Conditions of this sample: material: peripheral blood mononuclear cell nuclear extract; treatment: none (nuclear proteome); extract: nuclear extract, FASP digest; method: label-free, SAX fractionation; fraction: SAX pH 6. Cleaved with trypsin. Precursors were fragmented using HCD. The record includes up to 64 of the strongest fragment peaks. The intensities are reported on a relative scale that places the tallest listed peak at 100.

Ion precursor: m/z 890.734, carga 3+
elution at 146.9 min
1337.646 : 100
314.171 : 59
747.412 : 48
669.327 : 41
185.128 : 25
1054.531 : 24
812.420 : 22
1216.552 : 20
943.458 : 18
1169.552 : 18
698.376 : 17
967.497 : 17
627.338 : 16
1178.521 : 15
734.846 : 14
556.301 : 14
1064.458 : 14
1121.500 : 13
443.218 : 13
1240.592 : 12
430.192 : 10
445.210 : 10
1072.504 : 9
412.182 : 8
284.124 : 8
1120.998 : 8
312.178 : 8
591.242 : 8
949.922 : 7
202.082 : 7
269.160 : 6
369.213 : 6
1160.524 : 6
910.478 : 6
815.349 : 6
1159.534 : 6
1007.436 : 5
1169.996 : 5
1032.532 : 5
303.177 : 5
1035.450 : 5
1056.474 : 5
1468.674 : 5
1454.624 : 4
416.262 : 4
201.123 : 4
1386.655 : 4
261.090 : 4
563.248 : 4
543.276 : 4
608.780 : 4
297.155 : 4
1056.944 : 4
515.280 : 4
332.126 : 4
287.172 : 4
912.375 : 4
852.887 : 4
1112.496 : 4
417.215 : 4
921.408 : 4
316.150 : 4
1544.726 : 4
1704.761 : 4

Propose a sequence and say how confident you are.
GGSLDINDGHC(+57.02)GTGLGSEMNAALMHR - high

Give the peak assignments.
312.178: y2 +HR | 443.218: y3 +M | 556.301: y4 +L | 627.338: y5 +A | 314.171: y5^2 | 698.376: y6 +A | 812.420: y7 +N | 943.458: y8 +M | 1072.504: y9 +E | 1159.534: y10 +S | 1216.552: y11 +G | 608.780: y11^2 | 1386.655: y13 +GL | 1544.726: y15 +GT | 1704.761: y16 +C(+57.02) | 852.887: y16^2 | 921.408: y17^2 +H | 949.922: y18^2 +G | 1007.436: y19^2 +D | 1064.458: y20^2 +N | 1120.998: y21^2 +I | 1178.521: y22^2 +D | 202.082: b3 +GGS | 430.192: b5 +LD | 543.276: b6 +I | 1454.624: b15 | 1112.496: y21-17^2 | 1169.996: y22-17^2 | 297.155: b4-18 | 412.182: b5-18 | 515.280: a6 | 185.128: int(AL) | 201.123: int(SL) | 261.090: int(EM) | 316.150: int(SLD) | 1121.500: y21^2 iso1